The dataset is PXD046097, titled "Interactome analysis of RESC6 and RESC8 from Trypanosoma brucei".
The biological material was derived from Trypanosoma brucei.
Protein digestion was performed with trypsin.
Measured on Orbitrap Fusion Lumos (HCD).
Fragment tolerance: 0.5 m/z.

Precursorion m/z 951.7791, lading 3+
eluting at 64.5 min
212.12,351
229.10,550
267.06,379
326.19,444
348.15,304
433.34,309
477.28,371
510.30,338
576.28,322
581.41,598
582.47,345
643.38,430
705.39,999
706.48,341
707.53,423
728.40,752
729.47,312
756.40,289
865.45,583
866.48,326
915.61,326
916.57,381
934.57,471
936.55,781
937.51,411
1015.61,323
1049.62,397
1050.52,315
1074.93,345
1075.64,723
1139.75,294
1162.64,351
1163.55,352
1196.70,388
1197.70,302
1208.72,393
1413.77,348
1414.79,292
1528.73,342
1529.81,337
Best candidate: NNPLHEPVNFYDGC(+57.02)FIAHFASFEK [0.99]
Modifications: carbamidomethylation on C14 | Elemental formula: C132H181N33O37S | Monoisotopic mass: 2852.3017 Da | Precursor error: +4.8 ppm | Explained intensity: 71% | Cleavages seen: 15 of 23 | Protein: DUF2779 domain-containing protein (Tb11.02.4660, Q384Y7) | Organism: Trypanosoma brucei | Order not shown by the fragments: L4-H5, P7-N9, G13-C14, S21-K24
Fragment assignments:
212.12,351 "b2-NH3 or y3^2"
229.10,550 "b2"
267.06,379 "?"
326.19,444 "b3"
348.15,304 "?"
433.34,309 "y7^2"
477.28,371 "?"
510.30,338 "y4"
576.28,322 "b5"
581.41,598 "y5"
582.47,345 "?"
643.38,430 "?"
705.39,999 "b6"
706.48,341 "b6+i"
707.53,423 "y12^2"
728.40,752 "y6"
729.47,312 "y6+i"
756.40,289 "?"
865.45,583 "y7"
866.48,326 "y7+i"
915.61,326 "?"
916.57,381 "?"
934.57,471 "?"
936.55,781 "y8"
937.51,411 "y8+i"
1015.61,323 "b9"
1049.62,397 "y9"
1050.52,315 "y9+i"
1074.93,345 "y18^2"
1075.64,723 "?"
1139.75,294 "y19^2"
1162.64,351 "b10"
1163.55,352 "?"
1196.70,388 "y10"
1197.70,302 "y10+i"
1208.72,393 "?"
1413.77,348 "y12"
1414.79,292 "y12+i"
1528.73,342 "y13"
1529.81,337 "y13+i"